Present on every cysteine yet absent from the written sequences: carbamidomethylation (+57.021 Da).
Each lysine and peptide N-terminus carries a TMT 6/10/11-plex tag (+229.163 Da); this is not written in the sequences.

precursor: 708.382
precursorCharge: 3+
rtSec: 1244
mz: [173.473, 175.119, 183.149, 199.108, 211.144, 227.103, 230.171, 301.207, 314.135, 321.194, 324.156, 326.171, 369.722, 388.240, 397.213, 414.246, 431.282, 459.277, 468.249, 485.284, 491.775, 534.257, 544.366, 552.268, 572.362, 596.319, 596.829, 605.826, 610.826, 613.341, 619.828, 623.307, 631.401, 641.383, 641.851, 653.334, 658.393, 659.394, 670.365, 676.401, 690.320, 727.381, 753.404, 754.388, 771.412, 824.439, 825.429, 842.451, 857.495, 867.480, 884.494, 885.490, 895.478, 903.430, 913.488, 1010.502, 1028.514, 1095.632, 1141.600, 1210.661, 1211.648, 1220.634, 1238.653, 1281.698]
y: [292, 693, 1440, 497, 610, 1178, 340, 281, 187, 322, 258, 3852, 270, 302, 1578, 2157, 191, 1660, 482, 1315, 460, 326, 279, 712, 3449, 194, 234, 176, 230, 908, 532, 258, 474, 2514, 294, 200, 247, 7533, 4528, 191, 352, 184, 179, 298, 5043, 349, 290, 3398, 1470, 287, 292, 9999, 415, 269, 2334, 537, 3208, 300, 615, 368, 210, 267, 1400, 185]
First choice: ASALSPEPLDAATGQAPAAR (confidence 99%)
Modifications: only the fixed ones | Elemental formula: C88[13C]4H152N25[15N]O31 | Theoretical neutral mass: 2122.1221 Da | Bonds covered: 16 of 19 | Protein's organism: Chlamydomonas reinhardtii | Measured neutral mass: 2122.124 Da | Order not shown by the fragments: P6-E7, P17-A19
Peak annotations: y1 (175.119) | int PL-CO (183.149) | int PE-CO (199.108) | int PL (211.144) | int PE (227.103) | whole tag (230.171) | b1 (301.207) | int SPE (314.135) | int PEP (324.156) | int PLD (326.171) | b2 (388.240) | y4 (414.246) | a3 (431.282) | b3 (459.277) | int PLDAA (468.249) | y5 (485.284) | a4 (544.366) | int PEPLD (552.268) | b4 (572.362) | y6-NH3 (596.319) | y13-H2O++ (610.826) | y6 (613.341) | y13++ (619.828) | int PEPLDA (623.307) | a5 (631.401) | b5-H2O (641.383) | y7-NH3 (653.334) | b5 (659.394) | y7 (670.365) | y8-H2O (753.404) | y8-NH3 (754.388) | y8 (771.412) | y9-H2O (824.439) | y9-NH3 (825.429) | y9 (842.451) | a7 (857.495) | b7-H2O (867.480) | b7 (885.490) | y10-H2O (895.478) | y10 (913.488) | y11-H2O (1010.502) | y11 (1028.514) | b9 (1095.632) | y12 (1141.600) | b10 (1210.661) | y13-H2O (1220.634) | y13 (1238.653) | b11 (1281.698)

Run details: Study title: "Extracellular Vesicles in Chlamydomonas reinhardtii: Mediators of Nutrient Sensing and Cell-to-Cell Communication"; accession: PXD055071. organism=Chlamydomonas reinhardtii. Experimental condition: material: extracellular vesicles from culture medium. Digested with trypsin. Instrument: Orbitrap Fusion, HCD.